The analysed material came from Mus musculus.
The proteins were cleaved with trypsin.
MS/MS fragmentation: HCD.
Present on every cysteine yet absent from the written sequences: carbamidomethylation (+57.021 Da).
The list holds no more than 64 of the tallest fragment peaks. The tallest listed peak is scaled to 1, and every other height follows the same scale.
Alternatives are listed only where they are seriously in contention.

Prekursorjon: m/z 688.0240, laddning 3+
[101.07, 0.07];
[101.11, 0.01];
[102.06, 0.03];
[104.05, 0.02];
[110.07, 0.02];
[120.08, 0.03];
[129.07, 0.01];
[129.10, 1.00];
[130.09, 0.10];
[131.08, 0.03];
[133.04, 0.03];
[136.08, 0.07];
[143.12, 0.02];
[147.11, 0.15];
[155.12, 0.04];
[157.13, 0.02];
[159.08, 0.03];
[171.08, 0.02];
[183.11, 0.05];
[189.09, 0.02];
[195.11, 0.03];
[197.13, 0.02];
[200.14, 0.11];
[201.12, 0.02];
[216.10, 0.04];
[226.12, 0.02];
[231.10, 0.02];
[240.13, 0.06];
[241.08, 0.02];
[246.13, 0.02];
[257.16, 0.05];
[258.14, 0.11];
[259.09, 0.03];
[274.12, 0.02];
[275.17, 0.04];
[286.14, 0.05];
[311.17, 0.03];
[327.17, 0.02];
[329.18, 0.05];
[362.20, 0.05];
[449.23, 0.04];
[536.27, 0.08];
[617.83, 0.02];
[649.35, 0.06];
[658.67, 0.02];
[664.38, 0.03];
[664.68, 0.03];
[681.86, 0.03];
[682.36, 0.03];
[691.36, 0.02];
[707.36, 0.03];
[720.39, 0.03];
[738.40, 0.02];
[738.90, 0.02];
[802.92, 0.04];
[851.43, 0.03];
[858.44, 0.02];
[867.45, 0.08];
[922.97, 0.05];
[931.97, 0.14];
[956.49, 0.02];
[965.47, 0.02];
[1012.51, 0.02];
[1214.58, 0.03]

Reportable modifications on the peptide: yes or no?
No, none to report.

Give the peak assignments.
y1 = 147.11, y2 = 275.17, y3 = 362.20, y4 = 449.23, y5 = 536.27, y6 = 649.35, y7 = 720.39, y8 = 851.43, y9 = 965.47, y11++ = 617.83, y12++ = 681.86, y13++ = 738.40, y14++ = 802.92, y15++ = 867.45, y16++ = 931.97, b2 = 200.14, b3 = 329.18, b12++ = 707.36, y1-H2O = 129.10, y1-NH3 = 130.09, y2-H2O = 257.16, y2-NH3 = 258.14, y15-H2O++ = 858.44, y16-H2O++ = 922.97, b2-NH3 = 183.11, b3-H2O = 311.17, internal LS = 201.12, internal SQ = 216.10, internal EE-CO = 231.10, internal EE-H2O = 241.08, internal EE = 259.09, imm Q = 101.07, imm K = 101.11, imm E = 102.06, imm M = 104.05, y13++ 13C = 738.90

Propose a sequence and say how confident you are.
AKEEELQRLNMALSSSQK
Probability correct: 99%

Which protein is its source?
Golgb1 protein (Golgb1, B2RWW2), residues 2617 to 2634.

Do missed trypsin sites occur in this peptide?
It contains 2, located after K2 and R8.

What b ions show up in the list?
b2, b3 and b12.

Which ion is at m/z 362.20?
m/z 362.20 is labelled y3, which refers to the last 3 residues (SQK), charge 1+.